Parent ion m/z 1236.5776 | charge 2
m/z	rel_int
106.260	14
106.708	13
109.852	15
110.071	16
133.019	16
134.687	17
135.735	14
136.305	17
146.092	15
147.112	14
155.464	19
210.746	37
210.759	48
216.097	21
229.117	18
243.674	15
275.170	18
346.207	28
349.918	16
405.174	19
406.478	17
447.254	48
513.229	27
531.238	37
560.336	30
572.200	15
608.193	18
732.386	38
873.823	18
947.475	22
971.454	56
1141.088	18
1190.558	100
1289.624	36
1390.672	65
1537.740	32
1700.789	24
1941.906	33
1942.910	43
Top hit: LDSQSPGSYFTVNENTGDITAQK, 99%
Modified residues: none
Precursor error: -1.9 ppm
Matched intensity: 66%
Backbone bonds with an ion: 14 of 22
Protein: Protocadherin-like protein (LOC116305383, A0A6P8IZC5)
Residues: 3334-3356
Neutral mass: 2471.141 Da
Stretches of unproven order: L1-D2, S3-S5, P6-S8, N13-E14, N15-T16, G17-D18
Peaks accounted for: y1 = 147.112, y2 = 275.170, y3 = 346.207, y4 = 447.254, y5 = 560.336, y7 = 732.386, y9 = 947.475, y11 = 1190.558, y12 = 1289.624, y13 = 1390.672, y14 = 1537.740, y15 = 1700.789, y18 = 1941.906, y18(2+) = 971.454, b2 = 229.117, b5 = 531.238, b5-H2O = 513.229, int. SQ = 216.097, int. PGSY = 405.174, y18 iso1 = 1942.910

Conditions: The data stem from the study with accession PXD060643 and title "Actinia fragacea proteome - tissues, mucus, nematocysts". The sample was obtained from Actinia fragacea. The digestion used trypsin. MS instrument: Q Exactive HF.